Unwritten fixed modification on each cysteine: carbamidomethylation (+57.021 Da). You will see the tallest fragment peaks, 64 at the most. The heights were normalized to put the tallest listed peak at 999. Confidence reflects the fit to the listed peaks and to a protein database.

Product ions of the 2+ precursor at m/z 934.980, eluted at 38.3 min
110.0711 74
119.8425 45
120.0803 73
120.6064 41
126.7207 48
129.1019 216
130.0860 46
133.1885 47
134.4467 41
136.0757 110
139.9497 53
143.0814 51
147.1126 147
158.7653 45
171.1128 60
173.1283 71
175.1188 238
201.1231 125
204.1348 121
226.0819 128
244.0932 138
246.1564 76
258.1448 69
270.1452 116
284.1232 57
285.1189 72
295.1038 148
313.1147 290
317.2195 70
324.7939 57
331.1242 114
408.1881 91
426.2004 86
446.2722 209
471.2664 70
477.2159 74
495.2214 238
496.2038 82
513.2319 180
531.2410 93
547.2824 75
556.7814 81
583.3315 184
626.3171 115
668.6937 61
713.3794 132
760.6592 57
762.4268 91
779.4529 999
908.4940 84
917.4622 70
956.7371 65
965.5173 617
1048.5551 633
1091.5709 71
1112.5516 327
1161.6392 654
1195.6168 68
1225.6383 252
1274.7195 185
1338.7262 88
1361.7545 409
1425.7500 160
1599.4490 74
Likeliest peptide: ENSLSLLM[+15.9949]GEPVHSIAR
Reliability: almost certain, 99%
Formula: C79H133N23O27S | Calculated monoisotopic mass: 1867.9462 Da | Intensity explained: 71% | Bonds covered: 13 of 16 | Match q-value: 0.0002 | Measured neutral mass: 1867.945 Da | Cleavage: one end was not made by the enzyme
Peak assignments:
110.0711 74 imm. H
119.8425 45 n/a
120.0803 73 n/a
120.6064 41 n/a
126.7207 48 n/a
129.1019 216 n/a
130.0860 46 n/a
133.1885 47 n/a
134.4467 41 n/a
136.0757 110 n/a
139.9497 53 n/a
143.0814 51 n/a
147.1126 147 n/a
158.7653 45 n/a
171.1128 60 n/a
173.1283 71 int SL-CO
175.1188 238 y1
201.1231 125 int SL
204.1348 121 n/a
226.0819 128 b2-H2O
244.0932 138 b2
246.1564 76 y2
258.1448 69 n/a
270.1452 116 n/a
284.1232 57 int GEP
285.1189 72 n/a
295.1038 148 n/a
313.1147 290 b3-H2O
317.2195 70 n/a
324.7939 57 n/a
331.1242 114 b3
408.1881 91 n/a
426.2004 86 b4-H2O
446.2722 209 y4
471.2664 70 n/a
477.2159 74 n/a
495.2214 238 n/a
496.2038 82 n/a
513.2319 180 b5-H2O
531.2410 93 b5
547.2824 75 n/a
556.7814 81 y10++
583.3315 184 y5
626.3171 115 b6-H2O
668.6937 61 n/a
713.3794 132 y13++
760.6592 57 n/a
762.4268 91 y7-NH3
779.4529 999 y7
908.4940 84 y8
917.4622 70 n/a
956.7371 65 n/a
965.5173 617 y9
1048.5551 633 y10-CH4SO
1091.5709 71 n/a
1112.5516 327 y10
1161.6392 654 y11-CH4SO
1195.6168 68 n/a
1225.6383 252 y11
1274.7195 185 y12-CH4SO
1338.7262 88 y12
1361.7545 409 y13-CH4SO
1425.7500 160 y13
1599.4490 74 n/a

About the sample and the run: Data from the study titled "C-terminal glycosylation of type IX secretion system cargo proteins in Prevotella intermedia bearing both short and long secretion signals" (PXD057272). The sample was sourced from Prevotella intermedia ATCC 25611 = DSM 20706. Experimental condition: strain: ATCC 25611; medium: brain-heart infusion and tryptic soy broth with hemin, vitamin K and cysteine; time: 24 h growth. The enzyme used for digestion was trypsin. The instrument used was Orbitrap Fusion Lumos.